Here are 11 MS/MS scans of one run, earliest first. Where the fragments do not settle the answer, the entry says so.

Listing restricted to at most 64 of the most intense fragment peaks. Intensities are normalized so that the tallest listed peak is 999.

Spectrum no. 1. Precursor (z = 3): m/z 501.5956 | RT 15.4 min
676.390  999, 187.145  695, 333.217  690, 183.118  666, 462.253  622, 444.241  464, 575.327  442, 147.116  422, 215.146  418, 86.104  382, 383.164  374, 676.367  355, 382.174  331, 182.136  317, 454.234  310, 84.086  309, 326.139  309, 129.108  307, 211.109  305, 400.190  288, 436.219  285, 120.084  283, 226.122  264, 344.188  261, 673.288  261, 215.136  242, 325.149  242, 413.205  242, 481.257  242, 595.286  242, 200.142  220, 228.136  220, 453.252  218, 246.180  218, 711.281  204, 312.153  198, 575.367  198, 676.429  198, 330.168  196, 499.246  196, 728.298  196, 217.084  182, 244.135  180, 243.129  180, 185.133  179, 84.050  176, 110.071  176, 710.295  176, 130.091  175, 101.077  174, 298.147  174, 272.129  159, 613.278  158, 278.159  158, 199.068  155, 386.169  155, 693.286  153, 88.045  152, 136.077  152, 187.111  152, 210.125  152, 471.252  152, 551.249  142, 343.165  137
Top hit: QVDGVNDVTLESVK (prob. 99%)
Peak labels: {"y1-17": 130.091, "y1": 147.116, "int(SV)": 187.111, "int(TL-28)": 187.145, "int(ES-18)": 199.068, "a2": 200.142, "b2-18": 210.125, "b2-17": 211.109, "int(TL)": 215.136, "int(ES)": 217.084, "b2": 228.136, "y2": 246.180, "int(VDG)": 272.129, "int(LES-18)": 312.153, "b3-18": 325.149, "b3-17": 326.139, "int(LES)": 330.168, "y3": 333.217, "b3": 343.165, "int(TLE)": 344.188, "b4-18": 382.174, "b4-17": 383.164, "int(DGVN)": 386.169, "b4": 400.190, "y4-18": 444.241, "y4": 462.253, "a5": 471.252, "b5-18": 481.257, "b5": 499.246, "y5": 575.327, "b6-18": 595.286, "b6": 613.278, "y6": 676.390, "b7-18": 710.295, "b7-17": 711.281, "b7": 728.298}

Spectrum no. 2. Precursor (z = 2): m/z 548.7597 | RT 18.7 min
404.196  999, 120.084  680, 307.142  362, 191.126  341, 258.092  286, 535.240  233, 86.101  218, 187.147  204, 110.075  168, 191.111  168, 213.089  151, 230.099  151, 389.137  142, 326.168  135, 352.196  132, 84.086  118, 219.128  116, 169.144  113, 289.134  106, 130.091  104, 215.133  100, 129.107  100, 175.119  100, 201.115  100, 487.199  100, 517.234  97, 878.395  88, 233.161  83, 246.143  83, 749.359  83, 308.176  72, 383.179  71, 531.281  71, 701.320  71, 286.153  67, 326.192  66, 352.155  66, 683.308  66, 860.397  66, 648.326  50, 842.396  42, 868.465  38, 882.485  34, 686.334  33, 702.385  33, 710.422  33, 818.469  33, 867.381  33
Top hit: AFETLMPC(cam)K (prob. 99%)
Peak labels: {"y1-17": 130.091, "a2": 191.111, "y2-18": 289.134, "y2": 307.142, "int(MPC(cam))": 389.137, "y3": 404.196, "y4": 535.240, "y5": 648.326, "y6": 749.359, "y7-18": 860.397, "y7": 878.395}

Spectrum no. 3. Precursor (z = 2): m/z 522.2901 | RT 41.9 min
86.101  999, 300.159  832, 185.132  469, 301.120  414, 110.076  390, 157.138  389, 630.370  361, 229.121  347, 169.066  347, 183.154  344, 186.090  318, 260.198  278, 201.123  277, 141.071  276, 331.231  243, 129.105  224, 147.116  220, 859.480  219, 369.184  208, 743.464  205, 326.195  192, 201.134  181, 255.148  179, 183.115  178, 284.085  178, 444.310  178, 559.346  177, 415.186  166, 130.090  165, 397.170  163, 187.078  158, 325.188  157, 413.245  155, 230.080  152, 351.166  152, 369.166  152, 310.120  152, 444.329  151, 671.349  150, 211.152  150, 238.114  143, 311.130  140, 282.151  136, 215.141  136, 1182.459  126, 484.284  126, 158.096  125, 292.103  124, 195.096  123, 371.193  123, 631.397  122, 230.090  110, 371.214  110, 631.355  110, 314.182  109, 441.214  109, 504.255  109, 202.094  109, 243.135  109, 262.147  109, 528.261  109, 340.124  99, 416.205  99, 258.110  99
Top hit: ANDLADLALK (prob. 99%)
Peak labels: {"y1-18": 129.105, "y1-17": 130.090, "y1": 147.116, "a2": 158.096, "b2-17": 169.066, "b2": 186.090, "y2": 260.198, "b3-17": 284.085, "int(DLA)": 300.159, "b3": 301.120, "y3": 331.231, "int(ADLA)": 371.193, "b4-17": 397.170, "int(LADL)": 413.245, "int(DLAD)": 415.186, "y4": 444.310, "y5": 559.346, "y6": 630.370, "y7": 743.464}

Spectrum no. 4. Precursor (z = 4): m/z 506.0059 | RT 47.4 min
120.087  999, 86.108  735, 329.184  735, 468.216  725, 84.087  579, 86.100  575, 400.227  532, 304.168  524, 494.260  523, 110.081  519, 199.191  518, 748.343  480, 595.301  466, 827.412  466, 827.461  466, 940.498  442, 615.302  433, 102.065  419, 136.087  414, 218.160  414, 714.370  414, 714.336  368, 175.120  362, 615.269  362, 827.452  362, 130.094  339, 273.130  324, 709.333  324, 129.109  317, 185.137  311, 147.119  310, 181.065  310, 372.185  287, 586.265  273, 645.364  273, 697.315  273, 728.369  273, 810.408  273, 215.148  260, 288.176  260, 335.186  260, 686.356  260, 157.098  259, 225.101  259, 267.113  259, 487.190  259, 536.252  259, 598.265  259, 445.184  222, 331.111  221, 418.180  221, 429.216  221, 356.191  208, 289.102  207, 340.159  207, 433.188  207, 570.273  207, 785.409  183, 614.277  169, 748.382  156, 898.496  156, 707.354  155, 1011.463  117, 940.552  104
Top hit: KDSHFVILAEDGNTFEAK (prob. 99%)
Peak labels: {"imm. L/I": 86.100, "y1": 147.119, "y2": 218.160, "y3-18": 329.184, "b4": 468.216, "y4": 494.260, "y5": 595.301, "b5-17": 598.265, "b5": 615.302, "b6-17": 697.315, "y6": 709.333, "b6": 714.370, "y7-18": 748.343, "b7-17": 810.408, "b7": 827.452, "b8": 940.552}

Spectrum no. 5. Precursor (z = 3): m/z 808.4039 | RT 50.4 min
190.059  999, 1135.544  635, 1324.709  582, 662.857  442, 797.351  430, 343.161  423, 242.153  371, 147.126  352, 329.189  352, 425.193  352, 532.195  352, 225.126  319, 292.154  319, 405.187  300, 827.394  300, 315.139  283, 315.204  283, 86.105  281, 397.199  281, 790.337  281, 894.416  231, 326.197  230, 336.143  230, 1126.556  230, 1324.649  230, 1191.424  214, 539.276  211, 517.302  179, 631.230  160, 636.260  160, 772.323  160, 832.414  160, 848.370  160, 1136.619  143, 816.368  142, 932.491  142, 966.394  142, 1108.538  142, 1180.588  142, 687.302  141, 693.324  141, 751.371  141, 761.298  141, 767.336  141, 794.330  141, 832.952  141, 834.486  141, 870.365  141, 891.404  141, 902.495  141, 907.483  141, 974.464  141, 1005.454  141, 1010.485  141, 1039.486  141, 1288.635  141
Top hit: (ac)-M(ox)VNEVQGIGIPTSHASVQTAPTK (prob. 90%)
Peak labels: {"b1": 190.059, "b2-64": 225.126, "int(VQT)": 329.189, "int(VNE)": 343.161, "y5": 517.302, "b4": 532.195, "y13^2": 662.857, "b7": 816.368, "y17^2": 832.952, "y9": 902.495, "y11-18": 1108.538, "y11": 1126.556, "y13": 1324.709}

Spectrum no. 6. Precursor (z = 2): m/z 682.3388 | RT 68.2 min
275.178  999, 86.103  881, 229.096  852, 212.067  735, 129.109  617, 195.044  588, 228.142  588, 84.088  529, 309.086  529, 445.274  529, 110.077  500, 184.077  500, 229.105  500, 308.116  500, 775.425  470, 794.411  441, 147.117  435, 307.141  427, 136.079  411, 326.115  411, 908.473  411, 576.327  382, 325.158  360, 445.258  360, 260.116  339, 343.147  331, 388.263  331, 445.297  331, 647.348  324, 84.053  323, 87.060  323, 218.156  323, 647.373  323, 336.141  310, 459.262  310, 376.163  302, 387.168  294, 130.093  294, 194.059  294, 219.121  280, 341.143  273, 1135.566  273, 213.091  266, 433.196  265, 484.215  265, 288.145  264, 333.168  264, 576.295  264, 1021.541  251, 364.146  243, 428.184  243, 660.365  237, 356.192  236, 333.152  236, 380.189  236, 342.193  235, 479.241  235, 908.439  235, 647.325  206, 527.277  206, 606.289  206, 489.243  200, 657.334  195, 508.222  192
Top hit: NNNLNFAMGLGAK (prob. 99%)
Peak labels: {"a1": 87.060, "y1-17": 130.093, "y1": 147.117, "b2-17": 212.067, "y2": 218.156, "b2": 229.096, "y3": 275.178, "b3-17": 326.115, "b3": 343.147, "y4": 388.263, "y5": 445.274, "y6": 576.327, "y7": 647.348, "y8": 794.411, "y9": 908.473, "y10": 1021.541, "y11": 1135.566}

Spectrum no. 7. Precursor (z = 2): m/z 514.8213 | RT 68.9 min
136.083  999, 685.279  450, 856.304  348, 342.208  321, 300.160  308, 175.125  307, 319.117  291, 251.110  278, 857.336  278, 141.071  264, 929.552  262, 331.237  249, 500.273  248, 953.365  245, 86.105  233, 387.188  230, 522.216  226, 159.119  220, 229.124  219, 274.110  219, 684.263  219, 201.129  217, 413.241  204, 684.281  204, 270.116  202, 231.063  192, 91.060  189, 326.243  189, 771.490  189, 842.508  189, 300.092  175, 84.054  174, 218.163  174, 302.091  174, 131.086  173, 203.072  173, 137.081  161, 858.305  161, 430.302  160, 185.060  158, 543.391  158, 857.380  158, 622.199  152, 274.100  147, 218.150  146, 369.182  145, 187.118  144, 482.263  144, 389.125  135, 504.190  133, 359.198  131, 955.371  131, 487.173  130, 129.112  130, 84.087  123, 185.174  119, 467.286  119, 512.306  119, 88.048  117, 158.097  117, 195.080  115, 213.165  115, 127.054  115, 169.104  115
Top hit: VSADLLVLAK (prob. 90%)
Peak labels: {"y2-17": 201.129, "y2": 218.150, "y3": 331.237, "y4": 430.302, "y5": 543.391, "y7": 771.490, "y8": 842.508, "y9": 929.552}

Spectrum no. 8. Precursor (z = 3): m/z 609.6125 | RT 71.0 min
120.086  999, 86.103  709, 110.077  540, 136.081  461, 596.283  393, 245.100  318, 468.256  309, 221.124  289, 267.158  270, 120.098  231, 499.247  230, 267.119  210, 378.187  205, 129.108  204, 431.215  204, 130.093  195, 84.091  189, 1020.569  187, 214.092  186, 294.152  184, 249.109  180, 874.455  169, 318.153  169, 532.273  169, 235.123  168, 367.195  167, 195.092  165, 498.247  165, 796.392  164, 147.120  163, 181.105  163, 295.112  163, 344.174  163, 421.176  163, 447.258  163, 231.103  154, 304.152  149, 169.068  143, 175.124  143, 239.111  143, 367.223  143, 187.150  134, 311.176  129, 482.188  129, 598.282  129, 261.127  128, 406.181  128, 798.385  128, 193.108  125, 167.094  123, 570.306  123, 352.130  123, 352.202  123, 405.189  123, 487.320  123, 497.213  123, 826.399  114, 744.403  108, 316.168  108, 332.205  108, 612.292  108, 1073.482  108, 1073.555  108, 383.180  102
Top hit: FFM(ox)TFSQNYLTHM(ox)K (prob. 60%)
Peak labels: {"a2": 267.158, "y2": 294.152, "b3-64": 378.187, "y3": 431.215, "y4-64": 468.256, "y4": 532.273, "y6-64": 744.403}

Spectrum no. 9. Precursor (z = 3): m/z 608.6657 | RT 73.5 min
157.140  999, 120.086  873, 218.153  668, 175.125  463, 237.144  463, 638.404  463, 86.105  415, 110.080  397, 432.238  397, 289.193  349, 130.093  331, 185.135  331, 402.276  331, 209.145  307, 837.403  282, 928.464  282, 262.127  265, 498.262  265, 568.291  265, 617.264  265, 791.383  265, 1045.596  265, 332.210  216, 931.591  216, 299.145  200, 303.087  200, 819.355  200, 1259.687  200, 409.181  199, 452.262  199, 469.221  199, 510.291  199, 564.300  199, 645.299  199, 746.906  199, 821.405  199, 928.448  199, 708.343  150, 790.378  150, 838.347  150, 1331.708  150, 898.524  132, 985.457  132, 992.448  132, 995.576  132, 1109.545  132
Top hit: AIFPGTQGGPLM(ox)HVIAAK (prob. 90%)
Peak labels: {"a2": 157.140, "b2": 185.135, "y2": 218.153, "y3": 289.193, "b3": 332.210, "y4": 402.276, "y6": 638.404, "y15^2": 746.906, "y8": 898.524, "y9-64": 931.591, "y9": 995.576}

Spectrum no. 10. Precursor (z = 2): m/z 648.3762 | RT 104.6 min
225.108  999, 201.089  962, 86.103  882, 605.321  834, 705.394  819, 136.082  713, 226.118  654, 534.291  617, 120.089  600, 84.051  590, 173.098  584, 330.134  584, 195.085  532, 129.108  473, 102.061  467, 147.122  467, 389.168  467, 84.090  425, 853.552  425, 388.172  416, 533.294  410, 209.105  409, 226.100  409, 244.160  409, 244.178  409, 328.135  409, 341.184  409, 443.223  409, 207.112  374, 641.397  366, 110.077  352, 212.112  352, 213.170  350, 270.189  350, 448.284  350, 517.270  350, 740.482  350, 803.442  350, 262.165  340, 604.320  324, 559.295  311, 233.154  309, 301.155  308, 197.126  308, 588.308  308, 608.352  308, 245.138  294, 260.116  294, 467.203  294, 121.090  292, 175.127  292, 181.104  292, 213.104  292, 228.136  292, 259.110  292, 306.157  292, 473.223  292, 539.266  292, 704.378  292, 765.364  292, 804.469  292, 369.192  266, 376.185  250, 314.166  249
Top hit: AEEILVGIINPK (prob. 99%)
Peak labels: {"a2": 173.098, "b2": 201.089, "y2": 244.160, "b3": 330.134, "y3-17": 341.184, "b4": 443.223, "y6": 641.397, "y7": 740.482, "y8": 853.552}

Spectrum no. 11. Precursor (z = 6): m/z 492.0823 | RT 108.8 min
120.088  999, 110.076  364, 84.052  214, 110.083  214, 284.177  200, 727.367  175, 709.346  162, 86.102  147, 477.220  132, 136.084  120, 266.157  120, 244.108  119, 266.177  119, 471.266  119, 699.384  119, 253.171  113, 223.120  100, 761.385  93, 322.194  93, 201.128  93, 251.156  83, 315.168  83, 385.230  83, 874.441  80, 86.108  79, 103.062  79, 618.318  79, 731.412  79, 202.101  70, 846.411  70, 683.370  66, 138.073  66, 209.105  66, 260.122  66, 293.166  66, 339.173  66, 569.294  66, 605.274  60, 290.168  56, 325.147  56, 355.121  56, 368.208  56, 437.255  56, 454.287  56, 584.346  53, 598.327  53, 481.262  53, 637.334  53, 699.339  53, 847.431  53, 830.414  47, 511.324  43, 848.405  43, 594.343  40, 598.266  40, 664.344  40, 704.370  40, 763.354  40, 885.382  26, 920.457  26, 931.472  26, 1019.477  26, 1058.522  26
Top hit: DLRPSGTFFNEQDIHASIASGSYGIHK (prob. 90%)
Peak labels: {"a2": 201.128, "y2-18": 266.157, "y2": 284.177, "b3": 385.230, "y4-17": 437.255, "y4": 454.287, "b5": 569.294, "y13^2": 664.344, "a7": 699.384, "y6": 704.370, "b7-18": 709.346, "b7": 727.367, "y7": 761.385, "y8-18": 830.414, "y8": 848.405, "b8": 874.441}

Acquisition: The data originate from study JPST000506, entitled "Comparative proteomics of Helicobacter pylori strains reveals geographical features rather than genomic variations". The study profiles the whole proteomes of 7 Helicobacter pylori strains by LC-MS/MS. It searches the data against a non-redundant tryptic peptide database built from 52 sequenced H. pylori genomes, so that strains without a sequenced genome can also be analysed. Strains are clustered by proteome profile and compared with genome-based clustering, and phosphorylation sites are identified. Recorded for this sample: organism: Helicobacter pylori. Protease for the digest: trypsin.